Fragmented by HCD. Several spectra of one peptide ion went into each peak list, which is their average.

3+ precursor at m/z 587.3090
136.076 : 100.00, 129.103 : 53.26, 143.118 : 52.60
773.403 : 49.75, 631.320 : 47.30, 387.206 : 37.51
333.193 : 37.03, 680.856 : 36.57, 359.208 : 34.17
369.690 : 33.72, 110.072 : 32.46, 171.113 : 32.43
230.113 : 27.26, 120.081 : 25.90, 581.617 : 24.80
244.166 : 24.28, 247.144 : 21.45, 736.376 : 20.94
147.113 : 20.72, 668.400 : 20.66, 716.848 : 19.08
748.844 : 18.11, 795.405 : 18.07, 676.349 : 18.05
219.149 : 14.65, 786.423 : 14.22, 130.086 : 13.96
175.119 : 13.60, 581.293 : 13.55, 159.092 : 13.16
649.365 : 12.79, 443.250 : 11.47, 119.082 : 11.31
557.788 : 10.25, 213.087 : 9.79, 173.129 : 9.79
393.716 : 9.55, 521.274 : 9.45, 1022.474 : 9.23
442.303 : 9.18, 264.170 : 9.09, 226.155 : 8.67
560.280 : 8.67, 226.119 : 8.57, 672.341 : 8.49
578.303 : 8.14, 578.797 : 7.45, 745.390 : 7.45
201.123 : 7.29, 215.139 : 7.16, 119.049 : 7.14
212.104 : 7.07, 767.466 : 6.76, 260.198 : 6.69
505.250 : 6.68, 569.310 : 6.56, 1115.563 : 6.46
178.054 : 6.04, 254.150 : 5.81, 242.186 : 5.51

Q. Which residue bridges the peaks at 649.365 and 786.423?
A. The residue matching the gap of 137.058 is histidine (H), residue mass 137.059.

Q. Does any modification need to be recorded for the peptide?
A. None.

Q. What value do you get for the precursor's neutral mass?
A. Computed: 1758.905 Da. Method: (m/z − 1.00728) × 3.

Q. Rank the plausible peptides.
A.
1. GLTQVFNDVHKYNPK (0.99)

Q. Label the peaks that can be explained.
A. 110.072 imm(H), 120.081 imm(F), 129.103 y1-H2O, 130.086 y1-NH3, 136.076 imm(Y), 143.118 a2, 147.113 y1, 171.113 b2, 212.104 int. NP, 215.139 int. LT, 219.149 int. VF-CO, 226.155 y2-H2O, 230.113 int. TQ, 244.166 y2, 247.144 int. VF, 254.150 b3-H2O, 393.716 y6^2+, 443.250 y7^2+, 521.274 y4, 557.788 y9^2+, 631.320 y10^2+, 649.365 y5, 672.341 y11-NH3^2+, 680.856 y11^2+, 736.376 y12-NH3^2+, 786.423 y6, 795.405 y13^2+

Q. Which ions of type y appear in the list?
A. y1, y2, y4, y5, y6, y7, y9, y10, y11 and y13.